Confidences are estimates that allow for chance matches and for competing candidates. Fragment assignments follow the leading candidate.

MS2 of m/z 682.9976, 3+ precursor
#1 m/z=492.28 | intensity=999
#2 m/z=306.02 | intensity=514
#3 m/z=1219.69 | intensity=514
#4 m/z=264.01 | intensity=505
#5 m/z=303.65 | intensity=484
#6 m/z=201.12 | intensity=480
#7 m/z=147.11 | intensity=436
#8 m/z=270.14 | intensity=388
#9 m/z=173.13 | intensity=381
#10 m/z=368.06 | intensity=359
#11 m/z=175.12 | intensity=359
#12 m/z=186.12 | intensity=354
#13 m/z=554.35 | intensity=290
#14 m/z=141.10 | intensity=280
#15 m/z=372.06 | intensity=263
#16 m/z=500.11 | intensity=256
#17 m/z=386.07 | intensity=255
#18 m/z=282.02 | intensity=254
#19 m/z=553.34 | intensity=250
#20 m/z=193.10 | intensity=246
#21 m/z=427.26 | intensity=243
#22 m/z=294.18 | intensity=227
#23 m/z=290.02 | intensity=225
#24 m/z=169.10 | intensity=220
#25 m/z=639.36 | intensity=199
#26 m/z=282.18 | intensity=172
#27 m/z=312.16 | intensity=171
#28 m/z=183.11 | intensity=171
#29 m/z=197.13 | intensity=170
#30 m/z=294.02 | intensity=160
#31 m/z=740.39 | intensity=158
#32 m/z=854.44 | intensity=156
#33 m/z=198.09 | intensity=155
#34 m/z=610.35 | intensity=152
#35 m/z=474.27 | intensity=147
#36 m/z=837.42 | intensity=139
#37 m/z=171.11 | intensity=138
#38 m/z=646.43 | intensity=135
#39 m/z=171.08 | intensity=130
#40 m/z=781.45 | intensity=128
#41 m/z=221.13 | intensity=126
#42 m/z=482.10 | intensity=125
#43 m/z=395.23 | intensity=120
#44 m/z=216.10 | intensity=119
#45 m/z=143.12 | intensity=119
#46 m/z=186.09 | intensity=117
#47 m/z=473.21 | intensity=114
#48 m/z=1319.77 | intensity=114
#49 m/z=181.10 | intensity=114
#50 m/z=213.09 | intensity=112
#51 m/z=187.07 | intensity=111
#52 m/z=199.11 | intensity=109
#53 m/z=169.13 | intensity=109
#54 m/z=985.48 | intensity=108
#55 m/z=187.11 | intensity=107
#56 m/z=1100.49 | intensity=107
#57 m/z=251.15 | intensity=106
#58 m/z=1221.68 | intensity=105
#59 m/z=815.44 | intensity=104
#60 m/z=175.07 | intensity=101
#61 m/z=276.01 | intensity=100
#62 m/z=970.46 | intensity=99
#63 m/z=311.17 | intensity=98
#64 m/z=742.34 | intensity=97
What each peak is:
- 147.11: y(1)
- 294.18: y(2)
- 395.23: y(3)
- 492.28: y(4)
- 740.39: y(6)
- 854.44: y(7)
- 985.48: y(8)
- 171.11: b(1)
- 427.26: b(3)
- 474.27: y(4)-H2O
- 311.17: y(5)-H2O^2
- 282.18: b(2)-NH3
- 141.10: b(2)-H2O^2
- 143.12: a(1)
Hits: {"(cam)-LKQMFGNADMNTFPTFK": "low, 60%", "LK(cam)QMFGNADMNTFPTFK": "very low, 30%"}
The doubt is over which residue is modified.
Source protein: ATP synthase peripheral stalk subunit F6, mitochondrial (ATP5PF, P18859)
Species: Homo sapiens
Neutral mass: 2045.971 Da

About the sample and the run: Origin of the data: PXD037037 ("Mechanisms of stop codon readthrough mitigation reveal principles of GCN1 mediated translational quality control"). Organisms in this study: Caenorhabditis elegans and Homo sapiens. The protease used was trypsin. Which instrument and fragmentation? Q Exactive HF and HCD.